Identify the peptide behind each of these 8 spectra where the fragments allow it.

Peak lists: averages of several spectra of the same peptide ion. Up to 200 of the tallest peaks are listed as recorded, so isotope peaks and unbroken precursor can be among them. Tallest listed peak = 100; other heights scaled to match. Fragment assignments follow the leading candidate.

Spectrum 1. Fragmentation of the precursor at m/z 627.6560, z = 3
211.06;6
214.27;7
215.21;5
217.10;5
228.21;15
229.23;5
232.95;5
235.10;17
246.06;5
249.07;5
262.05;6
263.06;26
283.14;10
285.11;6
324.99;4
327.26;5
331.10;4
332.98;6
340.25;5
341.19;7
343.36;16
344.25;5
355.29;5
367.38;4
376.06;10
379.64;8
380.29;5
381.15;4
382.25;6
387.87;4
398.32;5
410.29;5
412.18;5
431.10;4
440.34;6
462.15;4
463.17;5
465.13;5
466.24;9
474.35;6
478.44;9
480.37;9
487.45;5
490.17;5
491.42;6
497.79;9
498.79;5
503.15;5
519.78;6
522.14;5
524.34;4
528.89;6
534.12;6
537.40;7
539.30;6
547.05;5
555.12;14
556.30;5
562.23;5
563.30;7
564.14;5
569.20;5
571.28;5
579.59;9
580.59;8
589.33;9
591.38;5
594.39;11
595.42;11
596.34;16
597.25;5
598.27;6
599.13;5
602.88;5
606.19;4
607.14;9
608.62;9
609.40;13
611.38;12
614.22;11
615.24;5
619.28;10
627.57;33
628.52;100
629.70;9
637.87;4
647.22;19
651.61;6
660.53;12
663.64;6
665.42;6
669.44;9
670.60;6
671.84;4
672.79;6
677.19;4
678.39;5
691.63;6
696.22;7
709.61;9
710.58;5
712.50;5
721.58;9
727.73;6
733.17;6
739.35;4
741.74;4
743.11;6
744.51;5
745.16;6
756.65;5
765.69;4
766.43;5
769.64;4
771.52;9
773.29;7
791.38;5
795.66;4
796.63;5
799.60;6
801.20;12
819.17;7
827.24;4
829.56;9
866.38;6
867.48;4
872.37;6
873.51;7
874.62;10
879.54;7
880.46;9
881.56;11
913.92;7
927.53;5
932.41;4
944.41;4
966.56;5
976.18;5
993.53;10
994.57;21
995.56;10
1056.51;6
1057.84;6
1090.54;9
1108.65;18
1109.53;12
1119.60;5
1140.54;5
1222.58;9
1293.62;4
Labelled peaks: y3 343.36 | y4 480.37 | y5 608.62 | y6 721.58 | y8 879.54 | y8 2+ 440.34 | y9 994.57 | y9 2+ 497.79 | y10 1108.65 | y10 2+ 555.12 | y11 2+ 611.38 | y12 2+ 647.22 | b2 263.06 | b3 376.06 | b4 490.17 | b5 589.33 | b6 660.53 | y2-H2O 228.21 | a2 235.10 | y9 isotope 995.56 | y10 isotope 1109.53
Interpretation: N[Deamidated]M[Oxidation]INVALNN[Deamidated]GTLQHPVK (70%); else NM[Oxidation]IN[Deamidated]VALNN[Deamidated]GTLQHPVK (25%)
The peaks do not settle the modification site.

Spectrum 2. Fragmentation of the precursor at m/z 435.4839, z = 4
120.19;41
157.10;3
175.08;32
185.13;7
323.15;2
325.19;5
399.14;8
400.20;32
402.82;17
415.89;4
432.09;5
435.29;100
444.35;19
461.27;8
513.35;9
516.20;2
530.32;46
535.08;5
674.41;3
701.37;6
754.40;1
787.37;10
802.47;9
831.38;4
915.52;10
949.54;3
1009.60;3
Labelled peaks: y1 175.08 | y4 530.32 | y8 1009.60 | b7 787.37 | b8 915.52 | y1-H2O 157.10 | y3-H2O 399.14 | y3-NH3 400.20 | y4-NH3 513.35 | b3-H2O 325.19 | Imm-F 120.19
Interpretation: ITQLHHGQFFLQNR (90%)

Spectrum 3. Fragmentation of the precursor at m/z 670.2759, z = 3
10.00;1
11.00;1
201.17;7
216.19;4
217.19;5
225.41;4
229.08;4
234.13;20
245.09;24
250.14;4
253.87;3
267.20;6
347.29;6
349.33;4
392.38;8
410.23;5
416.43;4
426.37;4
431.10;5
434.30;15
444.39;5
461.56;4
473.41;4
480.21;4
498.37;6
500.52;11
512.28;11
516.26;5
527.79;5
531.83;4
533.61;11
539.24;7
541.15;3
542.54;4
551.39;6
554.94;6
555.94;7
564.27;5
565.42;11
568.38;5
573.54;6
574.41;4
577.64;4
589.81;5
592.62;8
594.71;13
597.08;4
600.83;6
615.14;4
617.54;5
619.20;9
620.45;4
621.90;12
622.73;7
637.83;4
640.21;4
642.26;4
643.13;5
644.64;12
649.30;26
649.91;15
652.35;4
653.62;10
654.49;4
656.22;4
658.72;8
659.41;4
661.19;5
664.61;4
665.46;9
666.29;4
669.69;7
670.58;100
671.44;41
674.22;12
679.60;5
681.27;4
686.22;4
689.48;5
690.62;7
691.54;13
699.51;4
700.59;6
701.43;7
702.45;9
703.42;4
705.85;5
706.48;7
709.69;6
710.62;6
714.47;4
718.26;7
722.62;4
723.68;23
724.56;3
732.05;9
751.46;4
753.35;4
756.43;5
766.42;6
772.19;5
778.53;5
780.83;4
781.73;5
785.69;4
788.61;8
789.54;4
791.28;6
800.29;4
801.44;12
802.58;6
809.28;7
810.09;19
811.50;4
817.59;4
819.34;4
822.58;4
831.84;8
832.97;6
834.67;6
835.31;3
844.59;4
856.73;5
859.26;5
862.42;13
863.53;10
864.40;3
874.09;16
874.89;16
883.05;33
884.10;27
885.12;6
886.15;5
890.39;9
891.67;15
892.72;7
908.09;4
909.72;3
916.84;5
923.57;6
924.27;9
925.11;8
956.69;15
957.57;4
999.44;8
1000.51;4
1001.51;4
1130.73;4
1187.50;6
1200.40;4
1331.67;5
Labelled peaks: y2 234.13 | y3 347.29 | y4 434.30 | y5 565.42 | y6 702.45 | y7 862.42 | y8 999.44 | y8 2+ 500.52 | y10 1187.50 | y10 2+ 594.71 | y11 2+ 637.83 | y12 1331.67 | y13 2+ 723.68 | y14 2+ 780.83 | y15 2+ 809.28 | y16 2+ 883.05 | y17 2+ 956.69 | b2 245.09 | b5 564.27 | b14 2+ 788.61 | b15 2+ 831.84 | b17 3+ 621.90 | b7-NH3 718.26 | y6 isotope 703.42 | y8 isotope 1000.51
Interpretation: PM[Oxidation]FGDNGSGMHC[Carbamidomethyl]HMSLSK (99%)

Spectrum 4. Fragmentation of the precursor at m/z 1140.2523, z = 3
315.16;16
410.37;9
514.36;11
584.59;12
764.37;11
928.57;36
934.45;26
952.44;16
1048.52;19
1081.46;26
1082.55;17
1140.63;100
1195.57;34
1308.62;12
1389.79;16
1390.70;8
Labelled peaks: y10 1195.57 | y11 1308.62 | b8 764.37 | b10 934.45 | b12 1048.52 | b15 1389.79 | b15 isotope 1390.70
Interpretation: NVHLSGGVGIGGVLEPLQANPTIIEDN[Deamidated]C[Carbamidomethyl]FIGAR (45%); else NVHLSGGVGIGGVLEPLQAN[Deamidated]PTIIEDNC[Carbamidomethyl]FIGAR (10%); else something else (45%)
The peaks do not settle the modification site.

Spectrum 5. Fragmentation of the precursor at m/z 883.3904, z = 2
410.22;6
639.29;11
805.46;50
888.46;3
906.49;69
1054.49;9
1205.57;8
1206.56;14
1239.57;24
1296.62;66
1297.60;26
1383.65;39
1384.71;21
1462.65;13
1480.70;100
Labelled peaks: y8 805.46 | y9 906.49 | y12 1239.57 | y13 1296.62 | y14 1383.65 | y15 1480.70 | y9-H2O 888.46 | y15-H2O 1462.65 | b7-NH3 639.29 | y13 isotope 1297.60 | y14 isotope 1384.71
Interpretation: NGNPSGEGFTSGVTNN[Deamidated]GR (75%); else NGNPSGEGFTSGVTN[Deamidated]NGR (15%)
The peaks do not settle the modification site.

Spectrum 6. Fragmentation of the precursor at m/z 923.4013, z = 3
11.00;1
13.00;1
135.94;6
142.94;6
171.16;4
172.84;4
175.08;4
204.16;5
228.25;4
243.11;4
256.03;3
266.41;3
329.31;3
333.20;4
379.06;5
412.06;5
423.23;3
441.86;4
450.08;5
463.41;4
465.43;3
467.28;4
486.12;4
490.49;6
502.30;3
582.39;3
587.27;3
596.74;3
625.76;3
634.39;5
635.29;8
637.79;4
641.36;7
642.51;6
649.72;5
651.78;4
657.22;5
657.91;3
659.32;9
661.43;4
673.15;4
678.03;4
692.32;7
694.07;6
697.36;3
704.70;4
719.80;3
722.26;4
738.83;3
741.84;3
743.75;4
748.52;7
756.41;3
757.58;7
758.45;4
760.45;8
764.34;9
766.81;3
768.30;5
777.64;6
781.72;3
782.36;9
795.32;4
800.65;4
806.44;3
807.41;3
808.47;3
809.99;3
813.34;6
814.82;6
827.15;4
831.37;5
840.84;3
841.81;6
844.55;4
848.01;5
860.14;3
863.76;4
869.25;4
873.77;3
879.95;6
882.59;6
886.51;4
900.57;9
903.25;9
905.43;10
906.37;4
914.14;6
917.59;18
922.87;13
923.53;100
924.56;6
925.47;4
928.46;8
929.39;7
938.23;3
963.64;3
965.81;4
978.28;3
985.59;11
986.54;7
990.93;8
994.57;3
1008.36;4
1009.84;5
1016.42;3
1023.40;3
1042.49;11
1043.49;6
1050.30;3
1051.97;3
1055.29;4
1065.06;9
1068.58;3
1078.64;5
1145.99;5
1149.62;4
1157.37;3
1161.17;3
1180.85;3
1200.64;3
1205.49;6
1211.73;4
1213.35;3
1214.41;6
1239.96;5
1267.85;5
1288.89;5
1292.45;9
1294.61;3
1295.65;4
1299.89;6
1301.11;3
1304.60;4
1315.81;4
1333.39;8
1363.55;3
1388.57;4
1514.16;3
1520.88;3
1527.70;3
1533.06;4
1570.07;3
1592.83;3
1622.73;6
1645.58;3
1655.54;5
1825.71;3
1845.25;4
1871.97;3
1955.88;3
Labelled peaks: y1 175.08 | y6 756.41 | y7 813.34 | y8 928.46 | y10 1042.49 | y11 1205.49 | y12 1292.45 | y19 2+ 990.93 | y21 2+ 1145.99 | y21 3+ 764.34 | y22 2+ 1214.41 | y23 3+ 848.01 | y24 2+ 1299.89 | b2 171.16 | b9 2+ 502.30 | b14 2+ 738.83 | b15 2+ 782.36 | b19 1955.88 | b23 2+ 1180.85 | a7 or y14-NH3 2+ 760.45 | b9-H2O or y9 985.59 | p-H2O 3+ 917.59 | Imm-Y 135.94 | y10 isotope 1043.49
Interpretation: AVGLHYFSKGN[Deamidated]GEN[Deamidated]SYGGN[Deamidated]GDMTYAR (99%)

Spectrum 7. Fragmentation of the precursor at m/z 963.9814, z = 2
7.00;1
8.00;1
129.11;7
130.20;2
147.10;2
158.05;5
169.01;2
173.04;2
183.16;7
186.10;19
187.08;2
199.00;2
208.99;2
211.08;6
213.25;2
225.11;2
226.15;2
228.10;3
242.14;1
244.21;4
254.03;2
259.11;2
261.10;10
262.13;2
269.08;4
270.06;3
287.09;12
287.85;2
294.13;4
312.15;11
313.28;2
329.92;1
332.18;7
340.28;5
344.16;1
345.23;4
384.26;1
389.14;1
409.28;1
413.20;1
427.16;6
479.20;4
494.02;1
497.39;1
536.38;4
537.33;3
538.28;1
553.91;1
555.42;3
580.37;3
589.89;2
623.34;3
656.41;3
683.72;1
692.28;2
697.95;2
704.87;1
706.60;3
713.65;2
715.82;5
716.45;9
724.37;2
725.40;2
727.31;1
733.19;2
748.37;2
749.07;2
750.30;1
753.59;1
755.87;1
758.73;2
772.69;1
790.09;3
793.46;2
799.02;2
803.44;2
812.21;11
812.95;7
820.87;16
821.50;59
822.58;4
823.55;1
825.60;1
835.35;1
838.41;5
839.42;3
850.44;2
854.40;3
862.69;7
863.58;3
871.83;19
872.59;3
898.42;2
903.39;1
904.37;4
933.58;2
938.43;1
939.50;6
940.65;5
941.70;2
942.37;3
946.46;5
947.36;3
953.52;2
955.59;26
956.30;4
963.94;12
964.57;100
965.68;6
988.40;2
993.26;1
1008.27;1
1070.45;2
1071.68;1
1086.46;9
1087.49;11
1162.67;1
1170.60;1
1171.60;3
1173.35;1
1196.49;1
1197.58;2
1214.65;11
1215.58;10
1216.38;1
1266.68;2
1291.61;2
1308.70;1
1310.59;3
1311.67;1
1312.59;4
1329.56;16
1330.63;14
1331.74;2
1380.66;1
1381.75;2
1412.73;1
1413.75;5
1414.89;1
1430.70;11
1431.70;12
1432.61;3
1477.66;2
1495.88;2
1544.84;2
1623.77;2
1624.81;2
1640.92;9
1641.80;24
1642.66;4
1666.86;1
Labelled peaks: y1 147.10 | y2 261.10 | y3 332.18 | y6 623.34 | y7 724.37 | y8 838.41 | y9 939.50 | y10 1086.46 | y11 1214.65 | y12 1329.56 | y13 1430.70 | y15 1640.92 | y15 2+ 820.87 | y16 2+ 871.83 | b2 186.10 | b3 287.09 | b4 384.26 | b5 497.39 | b9 988.40 | b16 1666.86 | y1-H2O 129.11 | y2-NH3 244.21 | y11-NH3 1197.58 | y12-NH3 1312.59 | y13-H2O 1412.73 | y15-NH3 1623.77 | b2-NH3 169.01 | b3-H2O 269.08 | b6-H2O 580.37 | b14-NH3 1431.70 | a2 158.05 | a3 259.11 | y11 isotope 1215.58 | y12 isotope 1330.63 | b14-NH3 isotope 1432.61 | y15-NH3 isotope 1624.81
Interpretation: NATPITN[Deamidated]KFTNTSGFANK (85%); else NATPITNKFTN[Deamidated]TSGFANK (15%)
The peaks do not settle the modification site.

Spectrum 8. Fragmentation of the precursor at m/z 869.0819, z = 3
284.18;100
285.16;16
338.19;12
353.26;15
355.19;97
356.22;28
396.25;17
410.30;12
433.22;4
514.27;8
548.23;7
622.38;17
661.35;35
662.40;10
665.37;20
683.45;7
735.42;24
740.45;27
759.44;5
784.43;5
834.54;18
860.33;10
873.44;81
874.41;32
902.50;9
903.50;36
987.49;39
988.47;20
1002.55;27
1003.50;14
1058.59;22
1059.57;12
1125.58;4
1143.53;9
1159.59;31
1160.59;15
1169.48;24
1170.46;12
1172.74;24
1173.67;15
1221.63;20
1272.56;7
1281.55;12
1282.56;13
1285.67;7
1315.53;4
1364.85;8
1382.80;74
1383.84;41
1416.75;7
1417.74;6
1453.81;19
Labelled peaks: y5 661.35 | y7 873.44 | y8 987.49 | y9 1058.59 | y10 1159.59 | y11 1272.56 | y13 1416.75 | y17 2+ 902.50 | y21 2+ 1125.58 | b3-H2O 338.19 | b4-NH3 396.25 | b7-H2O 784.43 | b13-H2O 1315.53 | y5 isotope 662.40 | y7 isotope 874.41 | y8 isotope 988.47 | y9 isotope 1059.57 | y10 isotope 1160.59 | y13 isotope 1417.74
Interpretation: QVQGFEIN[Deamidated]GNTGSLTANPDC[Carbamidomethyl]VINR (70%); else QVQGFEINGN[Deamidated]TGSLTANPDC[Carbamidomethyl]VINR (15%); else something else (15%)
The peaks do not settle the modification site.

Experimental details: Material from Escherichia coli was analysed. Fragmentation = HCD. Expect fragment mass errors of up to 0.5 m/z.